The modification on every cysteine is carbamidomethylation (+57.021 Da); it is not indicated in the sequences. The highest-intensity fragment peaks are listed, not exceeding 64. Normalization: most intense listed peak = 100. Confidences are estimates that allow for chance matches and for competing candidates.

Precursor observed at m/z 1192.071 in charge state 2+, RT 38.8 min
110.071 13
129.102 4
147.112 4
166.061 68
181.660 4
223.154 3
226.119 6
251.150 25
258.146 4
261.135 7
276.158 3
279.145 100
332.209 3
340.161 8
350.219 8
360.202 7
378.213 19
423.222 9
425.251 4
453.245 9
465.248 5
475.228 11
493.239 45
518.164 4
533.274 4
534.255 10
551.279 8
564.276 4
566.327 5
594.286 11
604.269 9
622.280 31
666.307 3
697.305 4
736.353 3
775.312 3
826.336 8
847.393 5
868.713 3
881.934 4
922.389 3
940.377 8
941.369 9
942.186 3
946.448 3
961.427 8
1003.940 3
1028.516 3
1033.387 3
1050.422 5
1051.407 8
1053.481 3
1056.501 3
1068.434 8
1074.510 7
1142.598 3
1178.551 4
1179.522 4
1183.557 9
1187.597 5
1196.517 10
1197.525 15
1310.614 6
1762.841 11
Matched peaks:
mz,ion
147.112,y1 +K
276.158,y2 +E
423.222,y3 +F
551.279,y4 +Q
666.307,y5 +D
826.336,y6 +C
940.377,y7 +N
1068.434,y8 +Q
1196.517,y9 +K
166.061,b1 +(+27.99)-H
279.145,b2 +L
378.213,b3 +V
493.239,b4 +D
622.280,b5 +E
847.393,b7 +PQ
961.427,b8 +N
1074.510,b9 +L
1187.597,b10 +I
129.102,y1-H2O
258.146,y2-H2O
533.274,y4-H2O
534.255,y4-NH3
1050.422,y8-H2O
1051.407,y8-NH3
1179.522,y9-NH3
261.135,b2-H2O
360.202,b3-H2O
475.228,b4-H2O
604.269,b5-H2O
1056.501,b9-H2O
251.150,a2
350.219,a3
594.286,a5
1183.557,precursor-NH3^2+
226.119,internal PQ
340.161,internal PQN
453.245,internal PQNL
518.164,internal QNCD
566.327,internal PQNLI
110.071,H immonium
1197.525,y9 iso1
Proposed sequence: (+27.99)-HLVDEPQNLIKQNCDQFEK (90%)
PTMs: formylation on the N-terminus | Formula: C102H159N29O35S | Calculated monoisotopic mass: 2382.1274 Da | Intensity explained: 86% | Cleavages seen: 17 of 18 | Protein: Albumin (ALB, P02769) | Observed mass: 2382.127 Da

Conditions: The sample analysed here came from Mus musculus. Experimental condition: material: keratinocytes; genotype: Cre-inducible TurboID-MAP3K1 transgenic. Proteolysis was carried out with trypsin. The peptide ions were fragmented by HCD; the mass spectrometer was Orbitrap Eclipse.